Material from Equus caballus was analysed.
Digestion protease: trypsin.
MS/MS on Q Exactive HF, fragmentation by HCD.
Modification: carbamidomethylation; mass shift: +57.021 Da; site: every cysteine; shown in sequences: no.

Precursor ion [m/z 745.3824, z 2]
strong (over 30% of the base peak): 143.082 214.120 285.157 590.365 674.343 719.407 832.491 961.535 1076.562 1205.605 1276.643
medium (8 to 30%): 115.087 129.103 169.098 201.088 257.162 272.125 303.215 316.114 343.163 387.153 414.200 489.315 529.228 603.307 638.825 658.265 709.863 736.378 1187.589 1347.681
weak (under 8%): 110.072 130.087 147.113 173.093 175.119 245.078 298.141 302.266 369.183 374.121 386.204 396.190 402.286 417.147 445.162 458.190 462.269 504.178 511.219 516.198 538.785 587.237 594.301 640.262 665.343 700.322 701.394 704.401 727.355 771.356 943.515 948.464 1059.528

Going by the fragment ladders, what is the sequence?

Given a precursor m/z of 745.3824 and a charge of 2+, the neutral mass equals 1488.750 Da.

y ions: C-terminus first, starting mass water plus a proton (19.018):
y1 147.113: +128.095 = K
y2 303.215: +156.102 = R
y3 402.286: +99.071 = V
y4 489.315: +87.029 = S
y5 590.365: +101.050 = T
y6 719.407: +129.042 = E
y7 832.491: +113.084 = L/I
y8 961.535: +129.044 = E
y9 1076.562: +115.027 = D
y10 1205.605: +129.043 = E
y11 1276.643: +71.038 = A
y12 1347.681: +71.038 = A
Beyond the last y ion, up to the whole peptide (MH+): 142.08 = tentatively A + A

Beginning at a proton (1.007), read the b ions from the N-terminus:
b2 143.082: +142.075 = tentatively A + A
b3 214.120: +71.038 = A
b4 285.157: +71.037 = A
b5 414.200: +129.043 = E
b6 529.228: +115.028 = D
b7 658.265: +129.037 = E
b8 771.356: +113.091 = L/I

These singly charged ions give only part of the sequence: (142.075 Da)AAEDELETSVRK. L stands for leucine or isoleucine, which have the same mass.

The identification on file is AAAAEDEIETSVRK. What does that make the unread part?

Gap 142.075 -> AA (142.074)
Calculated mass 1488.742 Da; observed 1488.750 Da.

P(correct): 99%
Explained peaks: a2 115.087 | y1-H2O 129.103 | y1-NH3 130.087 | b2 143.082 | y1 147.113 | AE-CO internal 173.093 | AE internal 201.088 | b3 214.120 | ED internal 245.078 | a4 257.162 | AAE internal 272.125 | b4 285.157 | y2 303.215 | AED internal 316.114 | AAAE internal 343.163 | EDE internal 374.121 | a5 386.204 | AAED internal 387.153 | b5-H2O 396.190 | y3 402.286 | b5 414.200 | AEDE internal 445.162 | y4 489.315 | b6-H2O 511.219 | b6 529.228 | y9^2+ 538.785 | y5 590.365 | y10-H2O^2+ 594.301 | y10^2+ 603.307 | y11^2+ 638.825 | b7-H2O 640.262 | b7 658.265 | y12-H2O^2+ 665.343 | y12^2+ 674.343 | y6-H2O 701.394 | y13^2+ 709.863 | y6 719.407 | parent-H2O^2+ 736.378 | b8 771.356 | y7 832.491 | y8 961.535 | y9-NH3 1059.528 | y9 1076.562 | y10-H2O 1187.589 | y10 1205.605 | y11 1276.643 | y12 1347.681